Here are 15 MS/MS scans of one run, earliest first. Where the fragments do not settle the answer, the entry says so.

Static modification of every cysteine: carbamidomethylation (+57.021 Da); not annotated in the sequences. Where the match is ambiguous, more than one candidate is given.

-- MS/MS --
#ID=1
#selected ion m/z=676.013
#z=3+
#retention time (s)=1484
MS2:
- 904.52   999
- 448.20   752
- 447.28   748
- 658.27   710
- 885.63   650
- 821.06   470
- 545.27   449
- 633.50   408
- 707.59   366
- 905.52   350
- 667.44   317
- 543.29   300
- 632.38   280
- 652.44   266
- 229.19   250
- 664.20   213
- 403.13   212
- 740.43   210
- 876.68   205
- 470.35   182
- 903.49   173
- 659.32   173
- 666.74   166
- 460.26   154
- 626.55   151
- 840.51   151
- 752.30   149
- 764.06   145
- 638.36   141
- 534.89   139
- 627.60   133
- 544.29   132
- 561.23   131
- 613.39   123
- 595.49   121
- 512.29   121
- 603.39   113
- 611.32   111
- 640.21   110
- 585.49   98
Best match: AGKENITEDEAKEVHRSL
Match confidence: confident
Theoretical neutral mass: 2025.0127 Da
Source protein: BRO1 domain-containing protein BROX (BROX, Q5VW32)
Order not shown by the fragments: T7-D9, A11-K12, H15-R16, S17-L18
Annotated peaks: [(904.52, "b(16)^2+"), (885.63, "y(15)^2+"), (821.06, "y(14)^2+"), (633.50, "y(16)^3+"), (707.59, "y(12)^2+"), (652.44, "y(17)^3+"), (229.19, "a(3)"), (740.43, "y(6)"), (470.35, "y(8)^2+"), (764.06, "y(13)^2+"), (534.89, "y(9)^2+"), (613.39, "b(6)"), (512.29, "y(4)"), (611.32, "y(5)")]

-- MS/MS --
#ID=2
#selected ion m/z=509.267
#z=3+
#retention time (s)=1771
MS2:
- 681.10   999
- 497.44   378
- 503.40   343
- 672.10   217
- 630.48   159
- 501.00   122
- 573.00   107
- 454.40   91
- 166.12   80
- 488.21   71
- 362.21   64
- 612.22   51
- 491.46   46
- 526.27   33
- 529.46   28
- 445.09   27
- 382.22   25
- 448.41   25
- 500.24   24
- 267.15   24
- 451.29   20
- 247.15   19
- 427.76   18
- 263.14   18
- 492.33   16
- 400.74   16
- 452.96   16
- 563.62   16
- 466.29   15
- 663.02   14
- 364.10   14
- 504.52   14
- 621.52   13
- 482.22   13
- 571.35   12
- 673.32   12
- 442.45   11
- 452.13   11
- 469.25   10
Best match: RITEATKTVGSDTF
Match confidence: confident
Theoretical neutral mass: 1524.7784 Da
Source protein: Kininogen-1 (KNG1, P01042)
Order not shown by the fragments: R1-E4, A5-V9
Annotated peaks: [(681.10, "b(13)^2+"), (503.40, "parent-18^3+"), (672.10, "b(13)-18^2+"), (630.48, "b(12)^2+"), (501.00, "b(9)^2+"), (573.00, "b(11)^2+"), (454.40, "b(13)^3+"), (166.12, "y(1)"), (526.27, "y(5)"), (529.46, "b(10)^2+"), (382.22, "y(3)"), (500.24, "b(4)"), (267.15, "y(2)")]

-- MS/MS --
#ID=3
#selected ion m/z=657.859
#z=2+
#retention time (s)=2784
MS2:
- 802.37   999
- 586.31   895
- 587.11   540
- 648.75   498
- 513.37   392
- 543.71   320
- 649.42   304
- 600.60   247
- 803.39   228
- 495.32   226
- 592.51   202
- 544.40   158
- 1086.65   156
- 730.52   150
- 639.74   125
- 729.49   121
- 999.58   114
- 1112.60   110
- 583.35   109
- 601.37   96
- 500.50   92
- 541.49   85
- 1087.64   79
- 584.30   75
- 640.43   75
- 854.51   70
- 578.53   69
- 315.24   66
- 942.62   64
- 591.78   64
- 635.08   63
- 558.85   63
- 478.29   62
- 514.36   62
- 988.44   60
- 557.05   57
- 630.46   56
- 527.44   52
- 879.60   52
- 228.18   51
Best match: VVKSVPGCEGVAL
Match confidence: confident
Theoretical neutral mass: 1313.7013 Da
Source protein: IgGFc-binding protein (FCGBP, Q9Y6R7)
Order not shown by the fragments: S4-V5, P6-V11, A12-L13
Annotated peaks: [(802.37, "y(8)"), (648.75, "parent-18^2+"), (513.37, "b(5)"), (803.39, "y(8) isotope"), (495.32, "b(5)-18"), (592.51, "b(6)-18 or b(12)^2+"), (1112.60, "b(11)"), (558.85, "y(11)^2+"), (514.36, "b(5) isotope"), (988.44, "y(10)"), (557.05, "b(11)^2+"), (630.46, "y(6)-18")]

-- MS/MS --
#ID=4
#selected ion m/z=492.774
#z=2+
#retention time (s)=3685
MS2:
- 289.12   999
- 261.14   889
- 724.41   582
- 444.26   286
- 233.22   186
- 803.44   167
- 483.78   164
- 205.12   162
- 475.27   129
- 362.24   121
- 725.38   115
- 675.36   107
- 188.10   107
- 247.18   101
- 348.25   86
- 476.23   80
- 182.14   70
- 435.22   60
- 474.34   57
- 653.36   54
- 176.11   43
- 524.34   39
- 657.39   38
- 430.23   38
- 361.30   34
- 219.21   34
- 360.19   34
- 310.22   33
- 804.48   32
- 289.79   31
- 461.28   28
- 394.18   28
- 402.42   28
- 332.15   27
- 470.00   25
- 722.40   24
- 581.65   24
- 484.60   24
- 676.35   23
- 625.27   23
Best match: FLAETLKY
Match confidence: confident
Theoretical neutral mass: 983.5328 Da
Order not shown by the fragments: F1-L2, T5-L6
Annotated peaks: [(261.14, "b(2)"), (724.41, "y(6)"), (444.26, "b(4)-17"), (233.22, "a(2)"), (803.44, "b(7)"), (483.78, "parent-18^2+"), (725.38, "y(6) isotope"), (675.36, "b(6)"), (182.14, "y(1)"), (653.36, "y(5)"), (524.34, "y(4)"), (657.39, "b(6)-18"), (310.22, "y(2)"), (804.48, "b(7) isotope"), (461.28, "b(4)"), (332.15, "b(3)"), (676.35, "b(6) isotope")]

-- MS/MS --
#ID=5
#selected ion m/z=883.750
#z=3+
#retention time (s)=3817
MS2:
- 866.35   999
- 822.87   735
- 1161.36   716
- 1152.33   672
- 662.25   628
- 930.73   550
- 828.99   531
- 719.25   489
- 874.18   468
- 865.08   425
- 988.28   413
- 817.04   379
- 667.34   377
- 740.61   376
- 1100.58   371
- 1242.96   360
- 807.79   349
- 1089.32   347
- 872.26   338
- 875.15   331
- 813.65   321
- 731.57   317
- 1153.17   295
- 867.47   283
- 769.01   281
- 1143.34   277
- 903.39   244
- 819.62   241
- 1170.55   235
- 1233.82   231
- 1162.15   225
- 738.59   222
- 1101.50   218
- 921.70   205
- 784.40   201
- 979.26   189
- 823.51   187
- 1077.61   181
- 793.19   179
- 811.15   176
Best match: EKNGKAEDNYKTTPAVLDSDGSYF
Match confidence: probable
Theoretical neutral mass: 2648.2242 Da
Order not shown by the fragments: E1-D8, N9-T13, P14-V16, S19-D20, G21-S22
Annotated peaks: [(1161.36, "b(22)^2+"), (930.73, "b(17)^2+"), (828.99, "b(23)^3+"), (874.18, "b(16)^2+"), (988.28, "b(18)^2+"), (740.61, "b(13)^2+"), (1242.96, "b(23)^2+"), (1089.32, "b(20)^2+"), (872.26, "b(8)"), (903.39, "y(8)"), (1170.55, "y(11)"), (1233.82, "b(23)-18^2+"), (921.70, "b(17)-18^2+"), (979.26, "b(18)-18^2+")]

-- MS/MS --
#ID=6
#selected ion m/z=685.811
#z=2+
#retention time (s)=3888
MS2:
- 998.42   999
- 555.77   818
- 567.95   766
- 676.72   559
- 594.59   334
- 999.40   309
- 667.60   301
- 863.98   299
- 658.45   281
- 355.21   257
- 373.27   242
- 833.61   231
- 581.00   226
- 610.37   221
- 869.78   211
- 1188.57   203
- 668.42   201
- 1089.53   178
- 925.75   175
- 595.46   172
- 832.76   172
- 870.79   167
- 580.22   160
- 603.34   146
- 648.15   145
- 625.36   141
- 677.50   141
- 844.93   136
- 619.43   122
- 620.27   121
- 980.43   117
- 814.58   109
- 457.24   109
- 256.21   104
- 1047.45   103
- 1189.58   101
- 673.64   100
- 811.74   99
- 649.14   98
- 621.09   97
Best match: TATVPEM[Oxidation]SDVGTF
Match confidence: probable
Theoretical neutral mass: 1369.6071 Da
Source protein: Cadherin-6 (CDH6, P55285)
Order not shown by the fragments: T1-V4, P5-M7, D9-V10, G11-F13
Annotated peaks: [(998.42, "y(9)"), (676.72, "parent-18^2+"), (999.40, "y(9) isotope"), (355.21, "b(4)-18"), (373.27, "b(4)"), (833.61, "b(8)"), (625.36, "y(6)"), (980.43, "y(9)-18"), (256.21, "b(3)-18"), (1047.45, "b(10)")]

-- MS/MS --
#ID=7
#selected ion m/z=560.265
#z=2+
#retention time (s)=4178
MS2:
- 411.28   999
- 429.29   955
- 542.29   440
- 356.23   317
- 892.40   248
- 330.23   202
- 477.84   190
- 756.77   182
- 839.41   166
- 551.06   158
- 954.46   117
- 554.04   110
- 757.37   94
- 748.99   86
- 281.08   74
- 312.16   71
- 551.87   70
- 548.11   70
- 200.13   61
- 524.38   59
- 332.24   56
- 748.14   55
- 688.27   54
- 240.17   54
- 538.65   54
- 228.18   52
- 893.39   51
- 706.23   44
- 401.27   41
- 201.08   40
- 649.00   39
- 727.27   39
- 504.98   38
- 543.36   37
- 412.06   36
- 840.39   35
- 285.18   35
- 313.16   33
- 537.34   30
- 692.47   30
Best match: NLGFGHNVDF
Match confidence: confident
Theoretical neutral mass: 1118.5145 Da
Source protein: Inter-alpha-trypsin inhibitor heavy chain H1 (ITIH1, P19827)
Order not shown by the fragments: N1-L2, G5-V8
Annotated peaks: [(411.28, "b(8)-18^2+"), (892.40, "y(8)"), (477.84, "b(9)^2+"), (839.41, "b(8)"), (551.06, "parent-18^2+"), (954.46, "b(9)"), (281.08, "y(2)"), (200.13, "a(2)"), (688.27, "y(6)"), (228.18, "b(2)"), (893.39, "y(8) isotope"), (840.39, "b(8) isotope"), (285.18, "b(3)")]

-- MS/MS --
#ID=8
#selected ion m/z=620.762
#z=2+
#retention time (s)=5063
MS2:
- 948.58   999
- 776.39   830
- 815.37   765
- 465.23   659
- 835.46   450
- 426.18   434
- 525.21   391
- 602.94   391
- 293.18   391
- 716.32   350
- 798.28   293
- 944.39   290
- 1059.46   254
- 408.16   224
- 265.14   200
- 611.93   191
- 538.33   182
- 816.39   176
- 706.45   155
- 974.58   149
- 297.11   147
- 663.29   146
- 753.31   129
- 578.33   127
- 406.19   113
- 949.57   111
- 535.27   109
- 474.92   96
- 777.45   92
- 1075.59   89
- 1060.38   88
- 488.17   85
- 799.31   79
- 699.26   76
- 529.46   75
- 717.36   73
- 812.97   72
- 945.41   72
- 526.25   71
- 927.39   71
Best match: NNMQDLVEDY
Match confidence: confident
Theoretical neutral mass: 1239.5078 Da
Source protein: Keratin, type II cytoskeletal 2 epidermal (KRT2, P35908)
Order not shown by the fragments: N1-Q4, D5-L6
Annotated peaks: [(815.37, "b(7)"), (426.18, "y(3)"), (525.21, "y(4)"), (716.32, "b(6)"), (798.28, "b(7)-17"), (944.39, "b(8)"), (1059.46, "b(9)"), (408.16, "y(3)-18"), (611.93, "parent-18^2+"), (816.39, "b(7) isotope"), (297.11, "y(2)"), (753.31, "y(6)"), (1060.38, "b(9) isotope"), (488.17, "b(4)"), (799.31, "b(7)-17 isotope"), (699.26, "b(6)-17"), (717.36, "b(6) isotope"), (945.41, "b(8) isotope"), (526.25, "y(4) isotope"), (927.39, "b(8)-17")]

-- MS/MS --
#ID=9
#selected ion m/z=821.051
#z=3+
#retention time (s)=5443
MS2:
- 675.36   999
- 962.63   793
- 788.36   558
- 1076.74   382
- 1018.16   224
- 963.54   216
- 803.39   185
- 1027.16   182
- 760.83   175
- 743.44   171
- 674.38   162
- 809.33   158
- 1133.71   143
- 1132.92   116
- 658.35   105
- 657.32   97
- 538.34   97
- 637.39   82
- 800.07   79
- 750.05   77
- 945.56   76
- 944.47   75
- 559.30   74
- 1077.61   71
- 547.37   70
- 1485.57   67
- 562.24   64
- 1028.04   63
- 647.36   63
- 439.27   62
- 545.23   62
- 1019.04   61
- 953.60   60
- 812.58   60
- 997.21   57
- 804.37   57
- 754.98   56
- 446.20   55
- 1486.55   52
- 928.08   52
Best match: VPIVEPEVIPDGDHDLEHCQY
Match confidence: probable
Theoretical neutral mass: 2460.1267 Da
Source protein: Fructose-bisphosphate aldolase B (ALDOB, P05062)
Order not shown by the fragments: I3-V4, P6-V8, P10-D11, G12-E17, H18-Q20
Annotated peaks: [(962.63, "y(16)^2+"), (788.36, "y(20)^3+"), (1076.74, "b(19)^2+ or y(18)^2+"), (1018.16, "y(17)-18^2+"), (1027.16, "y(17)^2+"), (760.83, "b(20)^3+"), (743.44, "y(12)^2+"), (1132.92, "y(19)^2+"), (538.34, "b(5)"), (637.39, "y(10)^2+"), (800.07, "y(13)^2+"), (1485.57, "y(12)"), (953.60, "y(16)-18^2+"), (1486.55, "y(12) isotope"), (928.08, "b(17)^2+")]

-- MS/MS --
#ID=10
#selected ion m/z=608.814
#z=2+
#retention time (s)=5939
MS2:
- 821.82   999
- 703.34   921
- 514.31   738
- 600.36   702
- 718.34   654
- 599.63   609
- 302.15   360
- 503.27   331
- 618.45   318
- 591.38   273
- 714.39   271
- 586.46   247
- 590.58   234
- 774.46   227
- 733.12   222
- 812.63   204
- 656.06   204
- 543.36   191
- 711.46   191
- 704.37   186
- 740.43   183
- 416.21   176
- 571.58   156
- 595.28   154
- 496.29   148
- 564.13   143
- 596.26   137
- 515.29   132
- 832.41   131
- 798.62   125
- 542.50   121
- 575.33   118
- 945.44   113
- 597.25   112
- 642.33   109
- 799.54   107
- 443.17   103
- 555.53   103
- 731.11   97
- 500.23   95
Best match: TAVIEVTSGGPW
Match confidence: confident
Theoretical neutral mass: 1215.6136 Da
Source protein: Vitelline membrane outer layer protein 1 homolog (VMO1, Q7Z5L0)
Order not shown by the fragments: T1-V3, V6-T7, P11-W12
Annotated peaks: [(703.34, "y(7)"), (514.31, "b(5)"), (599.63, "parent-18^2+"), (302.15, "y(2)"), (503.27, "y(5)"), (714.39, "b(7)"), (704.37, "y(7) isotope"), (416.21, "y(4)"), (595.28, "b(6)-18"), (496.29, "b(5)-18"), (515.29, "b(5) isotope"), (832.41, "y(8)"), (945.44, "y(9)")]

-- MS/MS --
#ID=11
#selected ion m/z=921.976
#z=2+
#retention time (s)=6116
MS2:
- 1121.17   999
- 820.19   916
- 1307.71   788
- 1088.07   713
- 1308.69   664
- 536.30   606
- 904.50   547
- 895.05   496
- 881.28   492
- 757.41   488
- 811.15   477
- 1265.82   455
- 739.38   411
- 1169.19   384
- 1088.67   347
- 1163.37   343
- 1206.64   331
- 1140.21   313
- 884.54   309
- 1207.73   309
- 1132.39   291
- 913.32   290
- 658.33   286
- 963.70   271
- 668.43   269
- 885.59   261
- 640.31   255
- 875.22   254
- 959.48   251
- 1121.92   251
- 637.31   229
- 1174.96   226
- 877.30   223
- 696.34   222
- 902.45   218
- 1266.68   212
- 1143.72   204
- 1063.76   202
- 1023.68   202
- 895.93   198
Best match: AVRLEVTDGPPATPAYW
Match confidence: probable
Theoretical neutral mass: 1841.9312 Da
Source protein: Matrix remodeling-associated protein 8 (MXRA8, Q9BRK3)
Order not shown by the fragments: A1-V6, T7-D8, P10-A12, P14-Y16
Annotated peaks: [(820.19, "b(16)^2+"), (1307.71, "b(13)"), (1308.69, "b(13) isotope"), (536.30, "y(4)"), (1206.64, "b(12)"), (884.54, "b(8)"), (1207.73, "b(12) isotope"), (913.32, "parent-18^2+"), (668.43, "b(6)"), (959.48, "y(9)"), (637.31, "y(5)"), (902.45, "y(8)")]

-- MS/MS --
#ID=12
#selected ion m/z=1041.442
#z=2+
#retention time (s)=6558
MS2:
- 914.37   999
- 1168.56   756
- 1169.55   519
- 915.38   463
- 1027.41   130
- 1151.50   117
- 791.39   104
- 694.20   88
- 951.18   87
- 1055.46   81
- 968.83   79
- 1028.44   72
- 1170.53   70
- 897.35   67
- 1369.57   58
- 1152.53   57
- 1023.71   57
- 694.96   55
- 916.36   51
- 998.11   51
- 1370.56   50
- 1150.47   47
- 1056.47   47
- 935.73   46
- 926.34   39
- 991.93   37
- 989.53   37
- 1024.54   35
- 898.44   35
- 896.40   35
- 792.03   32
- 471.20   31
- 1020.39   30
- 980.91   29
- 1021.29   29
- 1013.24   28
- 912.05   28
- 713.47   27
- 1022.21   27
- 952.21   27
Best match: EIPGNSDPNMIPDGDFNSY
Match confidence: possible
Annotated peaks: [(914.37, "y(8)"), (1168.56, "b(11)"), (1169.55, "b(11) isotope"), (915.38, "y(8) isotope"), (1027.41, "y(9)"), (1151.50, "b(11)-17"), (1055.46, "b(10)"), (1028.44, "y(9) isotope"), (897.35, "y(8)-17"), (1369.57, "y(12)"), (1152.53, "b(11)-17 isotope"), (1370.56, "y(12) isotope"), (1150.47, "b(11)-18"), (1056.47, "b(10) isotope"), (898.44, "y(8)-17 isotope"), (713.47, "b(7)")]

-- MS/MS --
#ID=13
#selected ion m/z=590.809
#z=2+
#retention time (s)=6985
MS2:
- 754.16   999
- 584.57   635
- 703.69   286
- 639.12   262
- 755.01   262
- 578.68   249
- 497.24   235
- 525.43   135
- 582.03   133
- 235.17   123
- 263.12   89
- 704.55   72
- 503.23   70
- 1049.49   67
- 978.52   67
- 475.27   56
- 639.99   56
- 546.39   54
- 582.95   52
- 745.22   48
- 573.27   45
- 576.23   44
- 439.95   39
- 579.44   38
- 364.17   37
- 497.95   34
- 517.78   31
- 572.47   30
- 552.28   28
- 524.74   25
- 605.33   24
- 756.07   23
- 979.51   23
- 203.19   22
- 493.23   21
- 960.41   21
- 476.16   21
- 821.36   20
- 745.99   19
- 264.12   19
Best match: FVLDTSESVAL
Match confidence: probable
Theoretical neutral mass: 1179.6023 Da
Source protein: Collagen alpha-1(VI) chain (COL6A1, P12109)
Order not shown by the fragments: F1-L3, S6-V9
Annotated peaks: [(582.03, "parent-18^2+"), (1049.49, "b(10)"), (978.52, "b(9)"), (475.27, "b(4)"), (576.23, "b(5)"), (605.33, "y(6)"), (979.51, "b(9) isotope"), (203.19, "y(2)"), (960.41, "b(9)-18"), (476.16, "b(4) isotope"), (821.36, "y(8)")]

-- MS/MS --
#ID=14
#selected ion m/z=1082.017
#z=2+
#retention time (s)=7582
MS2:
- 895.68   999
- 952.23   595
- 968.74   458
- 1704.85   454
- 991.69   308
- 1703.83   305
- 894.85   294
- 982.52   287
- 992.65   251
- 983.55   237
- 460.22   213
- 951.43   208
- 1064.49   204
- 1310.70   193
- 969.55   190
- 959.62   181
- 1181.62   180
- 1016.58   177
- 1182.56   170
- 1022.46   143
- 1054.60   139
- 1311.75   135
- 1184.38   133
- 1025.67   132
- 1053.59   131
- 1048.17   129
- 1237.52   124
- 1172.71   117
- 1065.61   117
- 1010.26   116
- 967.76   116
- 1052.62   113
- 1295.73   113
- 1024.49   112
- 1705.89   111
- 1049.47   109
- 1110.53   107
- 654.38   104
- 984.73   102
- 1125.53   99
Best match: SGSEVPPDPMLAPAAGEGPGVDL
Match confidence: possible
Close rivals: SEGWSRNHRAGGPERPSWP [unlikely]
The fragments do not clearly separate these candidates.
Annotated peaks for the first candidate: [(1703.83, "y(18)"), (982.52, "y(11)"), (460.22, "b(5)"), (1181.62, "b(12)"), (1182.56, "b(12) isotope"), (1053.59, "y(12)"), (1110.53, "b(11)"), (654.38, "b(7)")]

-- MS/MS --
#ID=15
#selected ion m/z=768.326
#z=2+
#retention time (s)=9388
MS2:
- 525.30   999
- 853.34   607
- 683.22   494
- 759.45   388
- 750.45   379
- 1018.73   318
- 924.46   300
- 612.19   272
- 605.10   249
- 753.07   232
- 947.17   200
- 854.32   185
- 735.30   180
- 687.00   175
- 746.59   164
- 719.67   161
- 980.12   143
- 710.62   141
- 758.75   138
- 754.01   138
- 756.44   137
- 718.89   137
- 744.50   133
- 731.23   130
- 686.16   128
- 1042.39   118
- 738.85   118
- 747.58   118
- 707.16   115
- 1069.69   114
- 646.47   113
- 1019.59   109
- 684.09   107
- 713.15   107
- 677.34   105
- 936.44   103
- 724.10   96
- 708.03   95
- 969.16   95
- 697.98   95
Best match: [Gln->pyro-Glu]-QQADWAPDFGPSSF
Match confidence: probable
Theoretical neutral mass: 1534.6365 Da
Source protein: Formimidoyltransferase-cyclodeaminase (FTCD, O95954)
Order not shown by the fragments: Q1-W5, D8-F9, G10-F14
Annotated peaks: [(853.34, "y(8)"), (683.22, "b(6)"), (759.45, "parent-18^2+"), (924.46, "y(9)"), (612.19, "b(5)"), (854.32, "y(8) isotope"), (756.44, "y(7)"), (1042.39, "b(9)"), (684.09, "b(6) isotope")]

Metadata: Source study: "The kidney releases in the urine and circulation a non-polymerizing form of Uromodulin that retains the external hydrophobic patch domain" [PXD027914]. Origin (species): Homo sapiens. Experimental condition: method: Orbitrap Fusion Lumos, chymotrypsin digest, CID. The digest was prepared with chymotrypsin. The data were collected using CID fragmentation. Low-resolution MS/MS; allow 0.5 m/z on fragment masses.